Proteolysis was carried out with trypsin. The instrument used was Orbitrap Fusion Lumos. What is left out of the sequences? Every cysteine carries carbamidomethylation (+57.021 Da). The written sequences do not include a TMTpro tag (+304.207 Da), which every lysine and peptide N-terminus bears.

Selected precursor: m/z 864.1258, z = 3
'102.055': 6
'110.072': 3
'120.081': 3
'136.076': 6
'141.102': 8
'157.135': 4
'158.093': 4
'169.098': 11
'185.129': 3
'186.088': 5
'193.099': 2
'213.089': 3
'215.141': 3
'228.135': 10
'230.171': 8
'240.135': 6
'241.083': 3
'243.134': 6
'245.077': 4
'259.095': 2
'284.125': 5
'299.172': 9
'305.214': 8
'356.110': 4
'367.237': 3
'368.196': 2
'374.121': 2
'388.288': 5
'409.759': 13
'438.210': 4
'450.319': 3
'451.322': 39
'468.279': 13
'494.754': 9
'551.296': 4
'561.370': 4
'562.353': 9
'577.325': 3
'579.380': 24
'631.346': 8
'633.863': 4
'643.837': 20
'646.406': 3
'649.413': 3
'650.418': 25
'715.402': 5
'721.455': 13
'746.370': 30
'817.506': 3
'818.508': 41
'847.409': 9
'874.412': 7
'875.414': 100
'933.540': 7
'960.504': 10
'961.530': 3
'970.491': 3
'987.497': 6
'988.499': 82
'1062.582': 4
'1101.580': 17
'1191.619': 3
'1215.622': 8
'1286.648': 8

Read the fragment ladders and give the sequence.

Given a precursor m/z of 864.1258 and a charge of 3+, the neutral mass equals 2589.356 Da.

Starting from water plus a proton (19.018), the y series reads from the C-terminus:
y1 451.322: +432.304 = K(+304.21)
y2 579.380: +128.058 = Q
y3 650.418: +71.038 = A
y4 721.455: +71.037 = A
y5 818.508: +97.053 = P
y6 933.540: +115.032 = D
y7 1062.582: +129.042 = E
y8 1191.619: +129.037 = E
Step from the final y ion to the whole peptide (MH+): 1398.74 = a gap, not read here

The b ladder begins at 1.007 (a proton) and is read from the N-terminus:
b1 468.279: +467.272 = Y with the terminal +304.21
b2 631.346: +163.067 = Y
b3 746.370: +115.024 = D
b4 875.414: +129.044 = E
b5 988.499: +113.085 = L/I
b6 1101.580: +113.081 = L/I
b7 1215.622: +114.042 = N

Joining the ladders at b 1215.622 and y 1191.619: 184.13 = a gap that may be A + L/I (this step gives no order)

So far the sequence reads YYDELLN[184.13]EEDPAAQK, with masses in place of the unread parts. Each L may be isoleucine.

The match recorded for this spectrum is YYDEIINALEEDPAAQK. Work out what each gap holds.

Gap 184.13 -> AL (184.121)
The peptide's calculated mass is 2589.346 Da.

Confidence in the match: secure, 99%
Fragment ions:
imm. E	102.055
imm. Y	136.076
internal PA-CO	141.102
internal AL-CO	157.135
internal NA-CO	158.093
internal PA	169.098
internal AL	185.129
internal NA	186.088
internal DP	213.089
internal EI-CO	215.141
internal IN	228.135
internal PAA	240.135
internal EE-H2O	241.083
internal EI	243.134
internal DE	245.077
internal EE	259.095
internal DPA	284.125
internal INA	299.172
intact tag	305.214
internal EED-H2O	356.110
internal PAAQ	368.196
internal EED	374.121
y5^2	409.759
y1	451.322
b1	468.279
y2-H2O	561.370
y2-NH3	562.353
y2	579.380
b2	631.346
y3	650.418
y4	721.455
b3	746.370
y5	818.508
b4	875.414
y6	933.540
a5	960.504
b5-H2O	970.491
b5	988.499
y7	1062.582
b6	1101.580
y8	1191.619
b7	1215.622